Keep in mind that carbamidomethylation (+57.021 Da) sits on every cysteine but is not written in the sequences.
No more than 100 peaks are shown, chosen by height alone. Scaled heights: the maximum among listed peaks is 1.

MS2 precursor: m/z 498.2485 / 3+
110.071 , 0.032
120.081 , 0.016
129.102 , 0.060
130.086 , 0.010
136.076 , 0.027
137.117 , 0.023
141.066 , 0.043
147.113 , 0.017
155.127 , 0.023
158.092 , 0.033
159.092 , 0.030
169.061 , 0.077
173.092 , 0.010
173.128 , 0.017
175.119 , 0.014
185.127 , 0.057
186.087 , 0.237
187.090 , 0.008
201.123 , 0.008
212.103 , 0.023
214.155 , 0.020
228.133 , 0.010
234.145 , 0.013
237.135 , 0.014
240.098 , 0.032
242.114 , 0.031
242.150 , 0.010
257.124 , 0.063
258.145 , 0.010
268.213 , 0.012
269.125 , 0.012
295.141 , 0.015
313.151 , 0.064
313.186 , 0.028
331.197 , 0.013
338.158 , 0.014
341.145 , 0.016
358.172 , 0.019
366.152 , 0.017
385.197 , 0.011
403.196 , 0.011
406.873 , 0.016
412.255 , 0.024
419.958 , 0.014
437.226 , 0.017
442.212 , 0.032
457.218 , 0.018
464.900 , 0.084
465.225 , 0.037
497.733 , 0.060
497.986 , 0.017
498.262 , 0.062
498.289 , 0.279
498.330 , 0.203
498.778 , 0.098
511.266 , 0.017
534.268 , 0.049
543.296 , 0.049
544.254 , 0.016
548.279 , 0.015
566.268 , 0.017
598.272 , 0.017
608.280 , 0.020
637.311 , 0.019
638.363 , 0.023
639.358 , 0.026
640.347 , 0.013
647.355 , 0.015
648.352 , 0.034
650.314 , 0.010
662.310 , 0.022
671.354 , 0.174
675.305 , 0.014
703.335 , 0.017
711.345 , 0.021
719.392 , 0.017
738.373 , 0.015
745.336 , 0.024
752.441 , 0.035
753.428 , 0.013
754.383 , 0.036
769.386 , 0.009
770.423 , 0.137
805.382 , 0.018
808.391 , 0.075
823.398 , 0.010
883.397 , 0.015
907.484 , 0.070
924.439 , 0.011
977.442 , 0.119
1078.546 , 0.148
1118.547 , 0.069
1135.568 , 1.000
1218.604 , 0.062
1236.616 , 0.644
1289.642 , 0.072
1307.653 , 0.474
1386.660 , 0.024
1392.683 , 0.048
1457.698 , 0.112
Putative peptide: ANATGGGGHVQMVQR(+10.01)
Match probability: 0.99
PTMs: a heavy SILAC label on R15 | Monoisotopic mass: 1491.7240 Da | Mass error: -0.2 ppm | Explained intensity: 60% | Backbone bonds with an ion: 13 of 14 | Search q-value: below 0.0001 | Protein: Polyunsaturated fatty acid 5-lipoxygenase (ALOX5, P09917) | Measured neutral mass: 1491.724 Da | Stretches of unproven order: none
Matched peaks:
110.07	immonium H
158.09	a_2+
169.06	b_2-NH3+
173.09	int(AT)
185.13	y_1+
186.09	b_2+
187.09	b_2+ iso1
228.13	int(VQ)
237.14	int(HV)
240.10	b_3-NH3+
257.12	b_3+
313.19	y_2+
341.15	b_4-NH3+
358.17	b_4+
412.26	y_3+
511.27	y_9++
543.30	y_4+
671.35	y_5+
711.35	y_14++
770.42	y_6+
907.48	y_7+
1078.55	y_10+
1118.55	y_11-NH3+
1135.57	y_11+
1218.60	y_12-H2O+
1236.62	y_12+
1289.64	y_13-H2O+
1307.65	y_13+

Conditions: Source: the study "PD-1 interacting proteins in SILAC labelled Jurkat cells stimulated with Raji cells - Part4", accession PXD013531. The sample was obtained from Homo sapiens. The study identifies proteins that interact with PD-1 in Jurkat T cells expressing Twin-Strep-tagged PD-1 after contact with SILAC heavy-labelled Raji B cells, expressing or lacking PD-L1, that present the superantigen SEE. Cells were analysed before stimulation and after 2 min of stimulation, in three independent replicates. Digested with trypsin. The mass spectrometer was Orbitrap Fusion Lumos. The software merged each recognised isotope cluster into one peak at charge 1.